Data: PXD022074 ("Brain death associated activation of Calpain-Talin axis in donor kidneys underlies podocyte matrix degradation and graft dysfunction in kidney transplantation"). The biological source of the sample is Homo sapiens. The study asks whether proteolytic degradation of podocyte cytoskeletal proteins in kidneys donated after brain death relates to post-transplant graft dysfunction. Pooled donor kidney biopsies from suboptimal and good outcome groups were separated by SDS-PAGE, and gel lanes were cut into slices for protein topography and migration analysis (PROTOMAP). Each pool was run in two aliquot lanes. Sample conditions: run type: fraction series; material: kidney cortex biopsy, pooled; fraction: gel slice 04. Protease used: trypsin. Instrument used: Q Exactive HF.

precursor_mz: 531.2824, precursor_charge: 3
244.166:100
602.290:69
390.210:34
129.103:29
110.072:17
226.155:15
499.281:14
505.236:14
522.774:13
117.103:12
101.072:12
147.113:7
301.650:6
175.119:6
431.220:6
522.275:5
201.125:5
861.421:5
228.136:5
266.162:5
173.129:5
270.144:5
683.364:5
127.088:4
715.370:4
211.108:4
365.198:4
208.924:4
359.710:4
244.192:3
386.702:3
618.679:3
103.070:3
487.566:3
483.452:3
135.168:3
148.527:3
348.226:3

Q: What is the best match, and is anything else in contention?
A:
* VQHKQQQLPDGTGR [99%]

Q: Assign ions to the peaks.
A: 101.072: Imm-Q, 110.072: Imm-H, 175.119: y1, 211.108: b2-NH3, 228.136: b2, 301.650: y6^2, 365.198: b3, 390.210: y4, 505.236: y5, 602.290: y6, 715.370: y7

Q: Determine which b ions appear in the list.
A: b2 and b3.

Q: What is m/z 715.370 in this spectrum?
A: m/z 715.370, ion y7, the last 7 residues (LPDGTGR), charge 1+.

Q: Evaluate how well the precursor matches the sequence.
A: The error is +1.7 ppm relative to the theoretical m/z of 531.2815.